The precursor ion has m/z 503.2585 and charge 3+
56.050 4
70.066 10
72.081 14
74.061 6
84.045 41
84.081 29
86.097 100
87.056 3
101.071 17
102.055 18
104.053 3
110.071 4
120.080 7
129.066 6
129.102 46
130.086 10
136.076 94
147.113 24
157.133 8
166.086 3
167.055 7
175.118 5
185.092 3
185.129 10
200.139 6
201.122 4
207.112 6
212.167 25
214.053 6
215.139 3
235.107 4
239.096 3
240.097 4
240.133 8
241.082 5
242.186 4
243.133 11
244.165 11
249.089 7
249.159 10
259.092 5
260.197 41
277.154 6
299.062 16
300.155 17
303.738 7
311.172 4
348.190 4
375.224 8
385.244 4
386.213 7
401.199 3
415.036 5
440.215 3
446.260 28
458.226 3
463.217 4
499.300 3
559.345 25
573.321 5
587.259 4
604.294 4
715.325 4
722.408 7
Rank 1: AKEEEQAYLADLK, 99%
Formula: C66H106N16O24
Precursor mass error: -1.9 ppm
Share of listed intensity explained: 74%
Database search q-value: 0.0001
Order not fixed by the main ion series: A1-K2, E5-Q6
Assignments: {"immonium L/I": 86.10, "immonium Y": 136.08, "y1-H2O": 129.10, "y2": 260.20, "immonium E-H2O": 84.05, "immonium K-NH3": 84.08, "y4": 446.26, "y5": 559.35, "y1": 147.11, "immonium E": 102.06, "int(LAD)": 300.16, "immonium Q": 101.07, "int(YL-CO)": 249.16, "y1-NH3": 130.09, "int(LA)": 185.13, "y3": 375.22, "int(LA-CO)": 157.13, "y6": 722.41, "int(YL)": 277.15, "int(AY-CO)": 207.11, "b2": 200.14, "y1(2+)": 74.06, "int(EE-H2O)": 241.08, "int(EE)": 259.09, "y2-H2O": 242.19, "int(YLAD)": 463.22, "b3-H2O": 311.17, "int(AY)": 235.11, "int(AYL)": 348.19, "b6": 715.33, "b4": 458.23, "b4-H2O": 440.22}

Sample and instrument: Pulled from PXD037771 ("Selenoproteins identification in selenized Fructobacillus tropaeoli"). This sample is of Fructobacillus tropaeoli origin. Experimental condition: strain: CRL 2034; material: cell-free extract; medium: MRSf; time: 24 h growth; extract: size-exclusion chromatography selenium peak fraction, trypsin digest. Digestion: trypsin. Instrument and fragmentation method: Q Exactive HF, HCD.